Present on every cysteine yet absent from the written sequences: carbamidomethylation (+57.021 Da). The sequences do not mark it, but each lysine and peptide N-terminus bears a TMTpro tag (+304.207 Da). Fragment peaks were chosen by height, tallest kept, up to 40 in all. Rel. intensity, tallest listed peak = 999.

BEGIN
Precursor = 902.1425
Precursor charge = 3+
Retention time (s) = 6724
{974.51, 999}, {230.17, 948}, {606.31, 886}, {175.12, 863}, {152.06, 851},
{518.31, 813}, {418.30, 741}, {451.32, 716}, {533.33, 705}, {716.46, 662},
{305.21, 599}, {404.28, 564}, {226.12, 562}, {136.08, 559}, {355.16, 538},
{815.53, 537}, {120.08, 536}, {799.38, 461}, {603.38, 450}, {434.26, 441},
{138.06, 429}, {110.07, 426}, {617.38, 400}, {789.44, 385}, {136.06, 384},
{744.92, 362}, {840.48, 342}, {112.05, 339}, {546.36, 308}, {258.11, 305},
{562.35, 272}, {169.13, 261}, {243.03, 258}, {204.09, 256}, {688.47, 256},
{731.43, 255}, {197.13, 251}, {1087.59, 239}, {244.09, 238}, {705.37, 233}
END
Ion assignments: 175.12 [y1 +R], 518.31 [y4 +PVF], 617.38 [y5 +V], 404.28 [b1 +V], 533.33 [b2 +E], 731.43 [b4 +PT], 974.51 [b6 +QD], 1087.59 [b7 +I], 120.08 [imm F], 305.21 [tag ion]
Peptide call: VEPTQDISISDQLGGQDVPVFR
Confidence: very likely, 90%
PTMs: only the fixed ones
Formula: C112[13C]7H191N29[15N]2O40
Monoisotopic mass: 2703.4040 Da
Explained intensity: 30%
Source protein: Major facilitator superfamily domain-containing protein 12 (MFSD12, Q6NUT3)
Position in protein: 197-218
Organism: Homo sapiens
Precursor neutral mass: 2703.406 Da
Order not shown by the fragments: P3-T4, Q5-D6, S8-D17, P19-F21

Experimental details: The sample under study is from Homo sapiens. The protease here was trypsin. Instrument: Orbitrap Exploris 480, HCD.